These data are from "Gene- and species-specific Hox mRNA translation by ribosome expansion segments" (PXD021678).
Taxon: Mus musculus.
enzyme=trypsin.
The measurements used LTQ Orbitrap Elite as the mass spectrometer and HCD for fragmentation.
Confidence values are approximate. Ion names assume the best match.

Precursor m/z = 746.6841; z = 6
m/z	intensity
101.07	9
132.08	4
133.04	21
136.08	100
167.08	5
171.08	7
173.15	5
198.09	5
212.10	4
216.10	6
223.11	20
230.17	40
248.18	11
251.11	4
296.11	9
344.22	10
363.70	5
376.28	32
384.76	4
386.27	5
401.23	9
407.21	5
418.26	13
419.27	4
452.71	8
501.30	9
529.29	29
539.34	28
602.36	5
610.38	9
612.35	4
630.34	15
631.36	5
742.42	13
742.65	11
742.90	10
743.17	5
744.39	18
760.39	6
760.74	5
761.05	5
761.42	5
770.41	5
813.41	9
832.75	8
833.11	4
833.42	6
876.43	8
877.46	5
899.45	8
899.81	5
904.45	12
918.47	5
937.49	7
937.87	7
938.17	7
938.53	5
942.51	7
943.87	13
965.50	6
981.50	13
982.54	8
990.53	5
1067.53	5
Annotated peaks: 376.28 (y1 +K[TMT6plex]), 539.34 (y2 +Y), 610.38 (y3 +A), 770.41 (y4 +C[Carbamidomethyl]), 981.50 (y6 +PN), 760.39 (y15(3+)), 344.22 (b1 +[TMT6plex]-N), 401.23 (b2 +G), 529.29 (b3 +Q), 630.34 (b4 +T), 744.39 (b5 +N), 742.90 (y8-17(2+)), 501.30 (a3), 198.09 (internal TN-18), 212.10 (internal PN), 216.10 (internal TN), 223.11 (internal SY-28), 251.11 (internal SY), 101.07 (Imm-Q), 133.04 (Imm-C(cam)), 136.08 (Imm-Y), 230.17 (intact tag)
Sequence: [TMT6plex]-NGQTNC[Carbamidomethyl]YQSYSTM[Oxidation]SITDC[Carbamidomethyl]RETGSSK[TMT6plex]YPNC[Carbamidomethyl]AYK[TMT6plex] (prob. 90%)
PTMs: a TMT 6/10/11-plex tag on the N-terminus, carbamidomethylation on C6, oxidation on M13, carbamidomethylation on C18, a TMT 6/10/11-plex tag on K25, carbamidomethylation on C29 and a TMT 6/10/11-plex tag on K32 | Molecular formula: C178[13C]12H295N48[15N]3O65S4 | Monoisotopic mass: 4474.0543 Da | Intensity explained: 59% | Bonds covered: 11 of 31 | Protein match: Ribonuclease pancreatic (RNASE1, P61823) | Organism: Bos taurus | Precursor neutral mass: 4474.061 Da | Order not shown by the fragments: C6-D17, C18-Y26, P27-N28